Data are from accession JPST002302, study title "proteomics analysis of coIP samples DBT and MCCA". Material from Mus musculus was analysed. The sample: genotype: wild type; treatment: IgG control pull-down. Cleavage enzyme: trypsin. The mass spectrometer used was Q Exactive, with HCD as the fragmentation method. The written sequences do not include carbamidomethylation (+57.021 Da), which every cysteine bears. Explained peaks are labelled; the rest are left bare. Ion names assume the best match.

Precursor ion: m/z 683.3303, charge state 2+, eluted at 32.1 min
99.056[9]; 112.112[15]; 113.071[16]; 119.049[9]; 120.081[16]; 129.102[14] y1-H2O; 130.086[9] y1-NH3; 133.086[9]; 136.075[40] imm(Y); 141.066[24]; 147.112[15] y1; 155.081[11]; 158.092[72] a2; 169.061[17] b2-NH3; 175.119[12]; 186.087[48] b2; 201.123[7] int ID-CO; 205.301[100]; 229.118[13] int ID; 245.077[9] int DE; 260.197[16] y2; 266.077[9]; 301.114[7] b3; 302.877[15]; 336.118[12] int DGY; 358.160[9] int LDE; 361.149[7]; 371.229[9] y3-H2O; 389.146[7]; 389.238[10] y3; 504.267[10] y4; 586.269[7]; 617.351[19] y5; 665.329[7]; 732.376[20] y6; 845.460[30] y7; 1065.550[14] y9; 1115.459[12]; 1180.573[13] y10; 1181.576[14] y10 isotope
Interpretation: NADGYIDLDELK (prob. 0.99)
Mass error: +0.1 ppm
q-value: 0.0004
Taxon: Mus musculus
Neutral mass: 1364.646 Da
Stretches of unproven order: N1-A2, G4-Y5